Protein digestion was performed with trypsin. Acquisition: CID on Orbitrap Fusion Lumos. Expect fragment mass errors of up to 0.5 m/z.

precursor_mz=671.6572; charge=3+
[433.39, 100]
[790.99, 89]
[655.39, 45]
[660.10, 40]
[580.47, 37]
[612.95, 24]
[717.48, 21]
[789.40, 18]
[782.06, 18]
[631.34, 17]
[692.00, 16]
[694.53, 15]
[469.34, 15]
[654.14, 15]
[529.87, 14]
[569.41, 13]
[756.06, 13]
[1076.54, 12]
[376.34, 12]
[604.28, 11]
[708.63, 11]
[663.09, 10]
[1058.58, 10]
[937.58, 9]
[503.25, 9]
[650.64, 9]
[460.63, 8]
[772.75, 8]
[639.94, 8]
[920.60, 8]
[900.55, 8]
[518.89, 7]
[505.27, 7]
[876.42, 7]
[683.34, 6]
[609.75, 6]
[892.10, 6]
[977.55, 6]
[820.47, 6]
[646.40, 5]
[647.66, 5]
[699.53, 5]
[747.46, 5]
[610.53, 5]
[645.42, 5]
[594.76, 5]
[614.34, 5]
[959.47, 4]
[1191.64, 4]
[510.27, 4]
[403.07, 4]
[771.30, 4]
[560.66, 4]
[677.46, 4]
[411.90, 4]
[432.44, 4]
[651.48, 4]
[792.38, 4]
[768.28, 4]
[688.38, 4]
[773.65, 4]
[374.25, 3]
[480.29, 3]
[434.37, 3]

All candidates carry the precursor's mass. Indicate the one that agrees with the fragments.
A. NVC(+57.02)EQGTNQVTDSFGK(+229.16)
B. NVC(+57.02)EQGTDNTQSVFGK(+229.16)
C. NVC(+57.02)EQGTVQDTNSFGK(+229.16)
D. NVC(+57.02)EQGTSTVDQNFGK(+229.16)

Choice D, NVC(+57.02)EQGTSTVDQNFGK(+229.16).

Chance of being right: 0.99
Assignments: 374.25 b3+ | 376.34 y1+ | 411.90 y5++ | 433.39 y2+ | 434.37 y2+ isotope | 469.34 y6++ | 480.29 b9-H2O++ | 503.25 b4+ | 518.89 y7++ | 529.87 b10-H2O++ | 569.41 y8++ | 580.47 y3+ | 612.95 y9++ | 614.34 b5-NH3+ | 631.34 b5+ | 660.10 b12++ | 677.46 y4-NH3+ | 688.38 b6+ | 692.00 y11++ | 694.53 y4+ | 708.63 b13-H2O++ | 717.48 b13++ | 756.06 y12++ | 771.30 b7-H2O+ | 782.06 b14-H2O++ | 789.40 b7+ | 790.99 b14++ | 820.47 y13++ | 876.42 b8+ | 900.55 y14++ | 920.60 y6-NH3+ | 937.58 y6+ | 959.47 b9-H2O+ | 977.55 b9+ | 1058.58 b10-H2O+ | 1076.54 b10+ | 1191.64 b11+